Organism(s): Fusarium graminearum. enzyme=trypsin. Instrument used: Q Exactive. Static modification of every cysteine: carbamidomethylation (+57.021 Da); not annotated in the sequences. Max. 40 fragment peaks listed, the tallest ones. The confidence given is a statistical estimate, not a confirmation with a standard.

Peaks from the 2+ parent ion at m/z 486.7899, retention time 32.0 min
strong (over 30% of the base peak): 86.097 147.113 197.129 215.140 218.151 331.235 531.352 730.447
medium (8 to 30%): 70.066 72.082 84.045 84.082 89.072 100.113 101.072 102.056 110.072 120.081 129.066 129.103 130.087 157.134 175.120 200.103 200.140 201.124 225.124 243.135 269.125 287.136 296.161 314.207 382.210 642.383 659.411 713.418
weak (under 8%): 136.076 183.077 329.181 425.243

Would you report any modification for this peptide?
Nope.

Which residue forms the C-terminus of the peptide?
Residue: lysine (K).

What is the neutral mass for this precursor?
A neutral mass of 971.565 Da follows from (m/z − 1.00728) × 2.

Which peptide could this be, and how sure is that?
ELAQSIIAK
Certainty: high

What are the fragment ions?
m/z 147.113: y(1)
m/z 218.151: y(2)
m/z 331.235: y(3)
m/z 531.352: y(5)
m/z 659.411: y(6)
m/z 730.447: y(7)
m/z 243.135: b(2)
m/z 129.103: y(1)-H2O
m/z 130.087: y(1)-NH3
m/z 200.140: y(2)-H2O
m/z 201.124: y(2)-NH3
m/z 314.207: y(3)-NH3
m/z 642.383: y(6)-NH3
m/z 713.418: y(7)-NH3
m/z 225.124: b(2)-H2O
m/z 296.161: b(3)-H2O
m/z 102.056: a(1)
m/z 215.140: a(2)
m/z 200.103: internal AQ
m/z 269.125: internal AQS-H2O
m/z 287.136: internal AQS
m/z 329.181: internal QSI
m/z 84.045: Imm-E-H2O
m/z 84.082: Imm-K-NH3
m/z 86.097: Imm-L/I
m/z 101.072: Imm-Q

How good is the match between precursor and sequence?
The calculated m/z is 486.7898, so the error is +0.1 ppm.

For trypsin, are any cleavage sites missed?
Zero.